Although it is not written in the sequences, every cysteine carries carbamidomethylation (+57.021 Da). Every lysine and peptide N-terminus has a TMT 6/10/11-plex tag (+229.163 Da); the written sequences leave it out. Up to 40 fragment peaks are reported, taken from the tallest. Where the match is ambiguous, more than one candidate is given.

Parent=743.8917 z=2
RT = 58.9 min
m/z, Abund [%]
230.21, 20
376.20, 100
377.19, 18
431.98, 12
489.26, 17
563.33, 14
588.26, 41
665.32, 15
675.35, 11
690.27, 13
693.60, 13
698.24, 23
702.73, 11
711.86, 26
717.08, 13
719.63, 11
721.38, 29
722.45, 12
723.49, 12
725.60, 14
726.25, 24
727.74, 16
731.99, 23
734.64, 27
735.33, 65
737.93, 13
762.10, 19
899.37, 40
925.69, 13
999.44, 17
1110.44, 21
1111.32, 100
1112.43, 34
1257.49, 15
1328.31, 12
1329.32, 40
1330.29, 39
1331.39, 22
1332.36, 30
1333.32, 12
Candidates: {"FCGGTFPDK": "fairly high, 95%"}
PTMs: only the fixed ones
Molecular formula: C62[13C]8H105N13[15N]2O18S
Theoretical neutral mass: 1485.7692 Da
Share of listed intensity explained: 44%
Bonds covered: 4 of 8
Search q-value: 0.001
Stretches of unproven order: C2-T5, P7-D8
Peak assignments: 1111.32 -> b8 | 376.20 -> y1 | 735.33 -> y4 | 588.26 -> y3 | 899.37 -> b6 | 1112.43 -> b8 iso1 | 734.64 -> precursor-H2O^2+ | 1110.44 -> y8 | 377.19 -> b1

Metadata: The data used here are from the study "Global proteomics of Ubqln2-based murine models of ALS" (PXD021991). The study covers Homo sapiens and Mus musculus. The study asks how loss or mutation of the proteasome shuttle UBQLN2, linked to familial ALS/FTD, changes the proteome of mouse neural tissue. This dataset is one TMT10-plex of hippocampus from Ubqln2 knockout and wild-type littermate male mice. It was split into 12 high-pH reversed-phase fractions, each analysed by SPS-MS3. Experimental condition: material: hippocampus; tmt channels: Ubqln2 knockout and wild type littermates mixed; method: TMT10-plex SPS-MS3, Orbitrap Fusion; fraction: 1. Digestion: trypsin. Fragmentation was carried out by CID. Fragments were measured at unit resolution, so match them within 0.5 m/z.